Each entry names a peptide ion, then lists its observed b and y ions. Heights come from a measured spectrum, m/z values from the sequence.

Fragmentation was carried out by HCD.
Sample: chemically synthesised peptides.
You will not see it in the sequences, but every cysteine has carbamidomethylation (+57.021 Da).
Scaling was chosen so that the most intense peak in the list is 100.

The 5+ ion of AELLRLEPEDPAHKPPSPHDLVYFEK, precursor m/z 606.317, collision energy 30
147.113	37	y1
201.087	100	b2
276.155	17	y2
292.182	3	b5++
314.171	10	b3
413.245	2	b7++
423.224	16	y3
491.256	2	b13+++
525.766	9	y8++
565.295	21	y14+++
566.305	10	b15+++
574.293	21	y9++
583.356	12	b5
586.287	18	y4
588.974	8	y15+++
621.325	86	y16+++
659.667	12	y17+++
666.335	10	y11++
685.356	13	y5
696.440	3	b6
705.704	3	b19+++
714.862	99	y12++
735.032	31	y19+++
736.381	14	b13++
778.909	24	y13++
798.440	18	y6
800.428	4	b14++
825.483	26	b7
847.438	9	y14++
913.467	30	y7
931.483	11	y16++
989.523	6	b18++
1050.526	11	y8
1234.610	3	y10
1263.658	3	b11
1428.716	10	y12

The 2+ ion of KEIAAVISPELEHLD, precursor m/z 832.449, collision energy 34
134.045	3	y1
247.129	6	y2
258.145	31	b2
371.229	38	b3
384.188	100	y3
442.266	25	b4
513.230	21	y4
513.303	32	b5
612.372	42	b6
626.314	17	y5
709.388	9	b13++
725.456	19	b7
768.401	4	y14++
812.488	16	b8
852.410	57	y7
939.442	38	y8
1038.583	8	b10
1052.526	27	y9
1151.594	16	y10
1222.631	14	y11
1280.710	14	b12
1293.668	16	y12

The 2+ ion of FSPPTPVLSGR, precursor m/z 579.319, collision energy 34
175.119	1	y1
232.140	1	y2
235.108	2	b2
266.166	1	y5++
314.692	11	y6++
319.172	2	y3
332.160	1	b3
365.216	3	y7++
413.743	7	y8++
429.213	1	b4
432.257	3	y4
462.269	100	y9++
505.785	1	y10++
531.325	2	y5
628.378	25	y6
729.425	7	y7
826.478	26	y8
923.531	8	y9
1010.563	1	y10

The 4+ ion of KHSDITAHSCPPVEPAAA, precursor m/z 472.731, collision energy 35
161.092	59	y2
232.129	3	y3
266.161	7	b2
329.182	11	y4
353.193	2	b3
379.842	18	b10+++
412.193	13	b11+++
444.544	3	b12+++
445.728	3	b8++
477.566	2	b13+++
489.244	4	b9++
569.259	100	b10++
581.304	5	b5
600.290	2	b17+++
603.782	2	y12++
617.785	61	b11++
666.312	11	b12++
715.846	46	b13++
753.389	3	b7
780.367	46	b14++
890.448	2	b8
977.480	2	b9
1137.511	8	b10

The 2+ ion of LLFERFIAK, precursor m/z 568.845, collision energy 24
147.113	48	y1
218.150	51	y2
227.175	38	b2
331.234	3	y3
374.244	3	b3
455.761	41	y7++
478.302	3	y4
503.286	6	b4
512.303	36	y8++
634.404	14	y5
659.388	7	b5
763.446	15	y6
806.456	12	b6
910.515	100	y7
919.540	59	b7
990.577	83	b8
1023.599	8	y8

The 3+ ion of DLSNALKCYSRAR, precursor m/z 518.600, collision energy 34
175.119	7	y1
229.118	13	b2
246.156	1	y2
316.150	2	b3
326.680	1	y5++
402.257	1	y3
406.695	4	y6++
430.193	1	b4
470.743	9	y7++
489.289	1	y4
527.285	15	y8++
562.803	20	y9++
619.825	26	y10++
652.353	1	y5
654.822	26	b11++
663.341	100	y11++
719.883	1	y12++
812.383	1	y6
940.478	1	y7

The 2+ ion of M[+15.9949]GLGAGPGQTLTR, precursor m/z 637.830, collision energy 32
175.119	4	y1
205.064	27	b2
276.167	6	y2
318.148	36	b3
375.170	6	b4
386.719	7	y7++
389.251	3	y3
415.230	6	y8++
446.207	5	b5
450.749	2	y9++
479.259	3	y10++
490.298	7	y4
503.228	1	b6
535.801	3	y11++
618.357	2	y5
675.378	5	y6
772.431	39	y7
829.453	75	y8
900.490	26	y9
957.511	100	y10
1070.595	8	y11
1127.617	7	y12

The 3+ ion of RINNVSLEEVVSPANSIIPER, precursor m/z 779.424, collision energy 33
175.119	33	y1
401.214	78	y3
463.756	24	b8++
498.278	9	b4
498.777	17	y9++
514.298	29	y4
528.278	25	b9++
542.293	18	y10++
577.812	8	b10++
597.347	21	b5
627.382	11	y5
684.379	13	b6
714.414	13	y6
770.404	10	y14++
797.463	25	b7
828.457	21	y7
855.444	9	b16++
899.495	16	y8
926.505	34	b8
996.547	100	y9
1055.548	76	b9
1083.579	80	y10
1154.616	40	b10
1182.648	38	y11
1253.685	19	b11
1340.717	23	b12